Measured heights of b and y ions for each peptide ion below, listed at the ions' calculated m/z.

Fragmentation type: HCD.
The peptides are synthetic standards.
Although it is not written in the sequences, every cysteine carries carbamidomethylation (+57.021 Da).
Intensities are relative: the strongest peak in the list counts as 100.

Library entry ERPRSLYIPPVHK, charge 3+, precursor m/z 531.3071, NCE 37
147.113 53 y1
270.156 5 b4++
284.172 34 y2
286.151 7 b2
289.176 4 y5++
451.746 22 b7++
508.288 98 b8++
556.814 70 b9++
577.346 16 y5
605.341 91 b10++
653.885 4 y11++
654.875 100 b11++
723.404 15 b12++
902.484 9 b7
1015.568 17 b8
1308.742 7 b11

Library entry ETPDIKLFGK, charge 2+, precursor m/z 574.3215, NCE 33
147.113 6 y1
204.134 12 y2
231.098 8 b2
351.203 12 y3
353.237 3 y6++
399.224 1 b7++
410.750 3 y7++
459.276 100 y8++
464.287 14 y4
509.800 6 y9++
592.382 17 y5
705.466 20 y6
797.440 1 b7
820.493 18 y7
917.545 33 y8
944.509 1 b8
1001.530 1 b9
1018.593 1 y9

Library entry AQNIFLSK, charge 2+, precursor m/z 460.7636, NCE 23
147.113 4 y1
200.103 59 b2
234.145 12 y2
304.194 1 y5++
314.146 10 b3
347.229 8 y3
361.216 1 y6++
425.245 14 y7++
427.230 5 b4
494.297 21 y4
574.298 2 b5
607.381 12 y5
687.382 2 b6
721.424 100 y6
774.414 1 b7
849.483 1 y7

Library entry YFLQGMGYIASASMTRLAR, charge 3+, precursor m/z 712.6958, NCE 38
175.119 48 y1
246.156 5 y2
311.139 69 b2
359.240 8 y3
424.223 6 b3
453.253 6 y8++
496.769 2 y9++
532.287 21 y10++
588.830 21 y11++
670.361 15 y12++
698.872 43 y13++
764.392 16 y14++
792.903 100 y15++
834.461 2 y7
856.932 47 y16++
913.474 43 y17++
987.008 3 y18++
992.531 7 y9
1063.568 10 y10
1176.652 2 y11

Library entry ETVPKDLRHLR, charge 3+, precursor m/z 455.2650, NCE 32
175.119 9 y1
213.135 1 y3++
231.098 5 b2
288.203 1 y2
291.185 1 y4++
330.166 1 b3
347.727 81 y5++
405.241 6 y6++
425.262 5 y3
469.288 11 y7++
517.815 100 y8++
567.349 16 y9++
581.363 1 y4
595.338 1 b10++
617.873 6 y10++
670.341 1 b6
694.447 1 y5
809.474 1 y6
937.569 1 y7
1034.622 1 y8

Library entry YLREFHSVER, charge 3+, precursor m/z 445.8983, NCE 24
175.119 11 y1
217.132 1 b3++
245.635 1 y4++
277.155 1 b2
281.653 1 b4++
304.162 6 y2
314.164 18 y5++
355.187 1 b5++
387.698 26 y6++
403.230 20 y3
423.716 51 b6++
433.256 3 b3
452.220 1 y7++
467.233 18 b7++
490.262 100 y4
516.767 2 b8++
530.270 10 y8++
562.298 19 b4
581.288 5 b9++
586.812 13 y9++
627.321 6 y5
709.367 18 b5
774.389 1 y6
846.426 1 b6

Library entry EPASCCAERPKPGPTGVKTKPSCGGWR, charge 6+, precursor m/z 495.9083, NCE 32
175.119 31 y1
209.614 3 y3++
227.103 5 b2
238.124 3 y4++
318.140 4 y5++
361.198 13 y2
392.870 10 y10+++
410.182 91 y7++
418.220 19 y3
425.892 8 y11+++
444.900 13 y12+++
474.229 36 y8++
475.241 70 y4
510.933 39 y14+++
524.753 32 y9++
529.940 21 y15+++
562.291 100 y16+++
588.801 49 y10++
635.272 21 y5
637.340 11 y18+++
638.335 10 y11++
666.846 19 y12++
689.374 8 y19+++
717.370 14 y13++
722.304 17 y6
765.896 8 y14++
794.407 14 y15++
809.411 6 y22+++
819.357 84 y7
842.933 17 y16++
947.452 5 y8
1048.499 5 y9

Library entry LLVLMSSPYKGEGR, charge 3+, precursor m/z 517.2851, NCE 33
175.119 8 y1
181.095 1 y3++
227.175 81 b2
232.140 15 y2
326.244 16 b3
355.185 1 y6++
361.183 2 y3
403.711 34 y7++
418.204 22 y4
439.328 1 b4
447.227 25 y8++
490.743 39 y9++
546.299 14 y5
556.264 90 y10++
612.806 100 y11++
659.857 9 b12++
662.340 79 y12++
709.363 10 y6
718.882 13 y13++
806.416 67 y7
893.448 25 y8
980.480 56 y9
1111.520 33 y10
1224.604 5 y11